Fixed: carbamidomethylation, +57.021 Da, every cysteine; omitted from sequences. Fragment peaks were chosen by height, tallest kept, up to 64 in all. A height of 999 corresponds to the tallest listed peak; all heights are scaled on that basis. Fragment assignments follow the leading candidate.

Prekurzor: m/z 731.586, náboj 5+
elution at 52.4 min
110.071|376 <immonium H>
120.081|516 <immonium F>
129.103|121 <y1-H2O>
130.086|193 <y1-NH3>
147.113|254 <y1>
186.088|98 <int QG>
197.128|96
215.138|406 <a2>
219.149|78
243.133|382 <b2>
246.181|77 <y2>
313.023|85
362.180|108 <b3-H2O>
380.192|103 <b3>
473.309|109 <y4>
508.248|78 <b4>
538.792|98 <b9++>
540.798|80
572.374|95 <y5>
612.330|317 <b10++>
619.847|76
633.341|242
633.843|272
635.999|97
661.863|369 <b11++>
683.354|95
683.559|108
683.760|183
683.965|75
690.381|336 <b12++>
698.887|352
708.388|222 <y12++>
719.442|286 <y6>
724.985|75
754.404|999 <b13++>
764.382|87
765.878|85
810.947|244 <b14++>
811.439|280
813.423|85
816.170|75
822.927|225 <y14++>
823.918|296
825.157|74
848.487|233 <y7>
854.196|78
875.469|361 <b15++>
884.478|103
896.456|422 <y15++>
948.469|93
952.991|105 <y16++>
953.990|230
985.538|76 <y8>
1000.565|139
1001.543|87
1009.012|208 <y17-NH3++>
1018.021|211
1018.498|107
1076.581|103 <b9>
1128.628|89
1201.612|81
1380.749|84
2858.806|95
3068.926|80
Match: LEHQGIRIEFVGQIELFNDKSNTHEFVNLVK
Estimated probability: 0.99
Formula: C165H257N45O49; Theoretical neutral mass: 3652.9002 Da; Explained intensity: 63%; Bond coverage: 20 of 30

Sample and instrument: The sample was sourced from Homo sapiens. Proteolysis was carried out with trypsin. Fragmentation technique: HCD.